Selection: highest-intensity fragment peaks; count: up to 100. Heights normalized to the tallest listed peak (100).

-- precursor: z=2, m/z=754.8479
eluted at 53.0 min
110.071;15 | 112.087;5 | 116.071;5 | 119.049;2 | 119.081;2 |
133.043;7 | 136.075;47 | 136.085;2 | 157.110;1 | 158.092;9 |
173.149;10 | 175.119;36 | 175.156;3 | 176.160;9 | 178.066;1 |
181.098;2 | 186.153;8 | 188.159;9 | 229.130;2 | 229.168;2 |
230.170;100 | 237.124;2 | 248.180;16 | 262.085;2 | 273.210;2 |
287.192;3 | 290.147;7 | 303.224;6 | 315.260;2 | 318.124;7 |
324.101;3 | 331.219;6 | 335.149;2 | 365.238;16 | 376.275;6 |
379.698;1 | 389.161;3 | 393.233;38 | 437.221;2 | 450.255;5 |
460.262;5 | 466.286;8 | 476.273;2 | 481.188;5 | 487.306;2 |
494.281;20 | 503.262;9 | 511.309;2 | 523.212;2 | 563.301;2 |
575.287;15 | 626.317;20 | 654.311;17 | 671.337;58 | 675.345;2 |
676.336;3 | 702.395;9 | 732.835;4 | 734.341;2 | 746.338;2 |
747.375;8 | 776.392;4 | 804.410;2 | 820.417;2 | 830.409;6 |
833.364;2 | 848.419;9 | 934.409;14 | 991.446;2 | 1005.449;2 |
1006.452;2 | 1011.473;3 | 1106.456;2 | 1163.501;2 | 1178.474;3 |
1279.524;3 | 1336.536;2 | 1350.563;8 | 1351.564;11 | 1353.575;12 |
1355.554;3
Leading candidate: [+229.1629]-TEDTATYYC[+57.0215]R - 99%
Calculated monoisotopic mass: 1507.6816 Da; Cleavages seen: 9 of 9; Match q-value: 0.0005; Protein match: IgH variable region (A0A291NGT3); Position in protein: 107-116; Organism: Felis catus
Peaks accounted for: immonium R-NH3 = 112.09, immonium C(cam) = 133.04, immonium Y = 136.08, y1-H2O = 157.11, y1-NH3 = 158.09, y1 = 175.12, intact tag = 230.17, a1 = 303.22, y2-NH3 = 318.12, b1 = 331.22, y2 = 335.15, b2 = 460.26, y3-NH3 = 481.19, b3 = 575.29, b4 = 676.34, precursor-NH3++ = 746.34, b5 = 747.38, b6-H2O = 830.41, y6 = 833.36, b6 = 848.42, y7 = 934.41, b7 = 1011.47, y9 = 1178.47

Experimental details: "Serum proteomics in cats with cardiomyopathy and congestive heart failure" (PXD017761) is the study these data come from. The sample material stems from Felis catus. Conditions of this sample: material: serum. Digestion was done with trypsin. Data were collected on Q Exactive.